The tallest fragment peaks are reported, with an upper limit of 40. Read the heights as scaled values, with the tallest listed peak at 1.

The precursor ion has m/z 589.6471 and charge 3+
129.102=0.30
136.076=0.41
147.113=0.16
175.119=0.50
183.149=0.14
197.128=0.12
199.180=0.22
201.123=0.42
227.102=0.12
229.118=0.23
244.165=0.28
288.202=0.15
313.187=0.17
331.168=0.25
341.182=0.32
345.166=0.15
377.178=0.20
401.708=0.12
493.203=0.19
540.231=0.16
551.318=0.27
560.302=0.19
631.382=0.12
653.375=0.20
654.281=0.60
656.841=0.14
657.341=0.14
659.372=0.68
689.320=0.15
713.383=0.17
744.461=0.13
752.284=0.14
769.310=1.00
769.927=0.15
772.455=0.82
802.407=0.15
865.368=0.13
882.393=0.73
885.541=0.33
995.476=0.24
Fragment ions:
mz,ion
136.076,imm. Y
175.119,y1
201.123,VT internal
229.118,LD internal
377.178,y3
560.302,b6
654.281,y5
659.372,b7
744.461,a8
752.284,y6-NH3
769.310,y6
772.455,b8
865.368,y7-NH3
882.393,y7
885.541,b9
995.476,y8
Candidate: KVTSSGVLLLDNYSDR - high, 99%
Mods: none
Elemental formula: C76H127N21O27
Monoisotopic mass: 1765.9210 Da
Intensity explained: 61%
Cleavages seen: 8 of 15
Observed mass: 1765.919 Da

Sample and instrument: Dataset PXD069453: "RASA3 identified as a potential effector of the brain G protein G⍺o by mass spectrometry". Material from Mus musculus was analysed. Sample details: material: whole brain lysate immunoprecipitate; treatment: control IgG IP; extract: gel plug in-gel tryptic digest. Proteolysis was carried out with trypsin. Analysis was carried out on Q Exactive Plus.